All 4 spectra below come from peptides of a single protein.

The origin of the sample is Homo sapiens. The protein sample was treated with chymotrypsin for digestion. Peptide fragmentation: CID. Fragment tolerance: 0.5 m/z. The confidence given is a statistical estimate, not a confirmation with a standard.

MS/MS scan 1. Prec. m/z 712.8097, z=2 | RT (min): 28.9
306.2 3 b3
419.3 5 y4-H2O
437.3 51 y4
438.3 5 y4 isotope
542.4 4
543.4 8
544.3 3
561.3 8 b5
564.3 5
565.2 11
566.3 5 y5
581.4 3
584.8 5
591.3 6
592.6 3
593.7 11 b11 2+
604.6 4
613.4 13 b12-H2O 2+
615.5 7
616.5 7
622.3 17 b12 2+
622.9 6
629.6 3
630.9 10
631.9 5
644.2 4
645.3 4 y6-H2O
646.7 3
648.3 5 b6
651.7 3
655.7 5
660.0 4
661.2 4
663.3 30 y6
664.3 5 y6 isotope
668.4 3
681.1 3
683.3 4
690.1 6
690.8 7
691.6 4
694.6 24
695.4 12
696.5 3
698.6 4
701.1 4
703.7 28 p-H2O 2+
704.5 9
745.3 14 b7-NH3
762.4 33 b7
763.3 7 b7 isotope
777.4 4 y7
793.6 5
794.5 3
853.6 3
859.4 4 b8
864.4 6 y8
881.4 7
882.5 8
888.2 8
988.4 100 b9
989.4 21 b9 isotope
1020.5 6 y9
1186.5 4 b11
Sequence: SCDVRSNPEPTGY - 99%

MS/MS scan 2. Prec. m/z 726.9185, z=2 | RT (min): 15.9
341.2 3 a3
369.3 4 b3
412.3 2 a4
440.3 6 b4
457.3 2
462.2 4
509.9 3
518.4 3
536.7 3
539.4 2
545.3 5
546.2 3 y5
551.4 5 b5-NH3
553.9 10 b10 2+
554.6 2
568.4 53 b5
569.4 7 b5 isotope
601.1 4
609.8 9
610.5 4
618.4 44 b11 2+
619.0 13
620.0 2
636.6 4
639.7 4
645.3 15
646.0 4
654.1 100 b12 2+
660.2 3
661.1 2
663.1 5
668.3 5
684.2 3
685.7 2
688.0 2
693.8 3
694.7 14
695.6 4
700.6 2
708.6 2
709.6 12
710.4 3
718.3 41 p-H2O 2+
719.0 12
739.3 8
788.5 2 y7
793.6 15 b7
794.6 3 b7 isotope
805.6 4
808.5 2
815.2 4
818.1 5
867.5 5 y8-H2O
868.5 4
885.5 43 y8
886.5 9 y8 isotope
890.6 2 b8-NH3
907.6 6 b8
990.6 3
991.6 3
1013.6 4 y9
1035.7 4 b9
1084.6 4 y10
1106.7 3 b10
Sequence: RVIAKPKNQAEAQ - 99%

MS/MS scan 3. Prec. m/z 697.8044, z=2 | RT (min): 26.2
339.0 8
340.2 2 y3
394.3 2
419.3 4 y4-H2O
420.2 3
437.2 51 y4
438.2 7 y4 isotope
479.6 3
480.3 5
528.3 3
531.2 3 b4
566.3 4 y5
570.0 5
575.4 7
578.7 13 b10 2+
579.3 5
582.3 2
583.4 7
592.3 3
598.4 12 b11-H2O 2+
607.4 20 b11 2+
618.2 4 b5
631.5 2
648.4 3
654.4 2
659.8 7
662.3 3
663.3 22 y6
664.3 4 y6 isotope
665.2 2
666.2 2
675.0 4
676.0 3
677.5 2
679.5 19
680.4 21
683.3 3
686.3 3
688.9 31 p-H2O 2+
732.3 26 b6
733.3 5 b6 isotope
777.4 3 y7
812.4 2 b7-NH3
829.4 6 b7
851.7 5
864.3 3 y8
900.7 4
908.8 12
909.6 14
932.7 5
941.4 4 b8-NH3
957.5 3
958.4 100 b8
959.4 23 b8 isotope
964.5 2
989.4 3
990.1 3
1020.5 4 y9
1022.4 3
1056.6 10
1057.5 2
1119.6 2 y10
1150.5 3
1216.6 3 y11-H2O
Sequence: C(+57.02)DVRSNPEPTGY - 99%

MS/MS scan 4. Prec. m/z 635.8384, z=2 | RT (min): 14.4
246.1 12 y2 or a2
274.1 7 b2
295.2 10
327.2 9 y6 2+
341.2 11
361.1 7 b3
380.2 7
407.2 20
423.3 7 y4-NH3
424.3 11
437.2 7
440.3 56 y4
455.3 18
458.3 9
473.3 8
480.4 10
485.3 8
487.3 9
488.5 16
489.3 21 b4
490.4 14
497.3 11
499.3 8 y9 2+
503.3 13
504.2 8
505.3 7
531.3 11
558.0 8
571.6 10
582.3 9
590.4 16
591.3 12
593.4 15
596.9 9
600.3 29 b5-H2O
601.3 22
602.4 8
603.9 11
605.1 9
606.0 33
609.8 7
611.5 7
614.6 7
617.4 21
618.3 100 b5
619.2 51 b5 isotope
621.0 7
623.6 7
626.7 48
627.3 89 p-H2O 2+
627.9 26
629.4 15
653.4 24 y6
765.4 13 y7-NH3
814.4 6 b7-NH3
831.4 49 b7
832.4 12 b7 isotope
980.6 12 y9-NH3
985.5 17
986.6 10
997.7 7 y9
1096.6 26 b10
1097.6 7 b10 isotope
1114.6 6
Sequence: C(+57.02)ISKEGRPPAR - 99%

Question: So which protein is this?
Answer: Nectin-2 (NECTIN2, Q92692).

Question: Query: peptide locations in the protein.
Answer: RVIAKPKNQAEAQ (157-169), CISKEGRPPAR (183-193), SCDVRSNPEPTGY (282-294), CDVRSNPEPTGY (283-294).

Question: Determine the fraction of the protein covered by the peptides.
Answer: Covered residues: 37/538 (7%).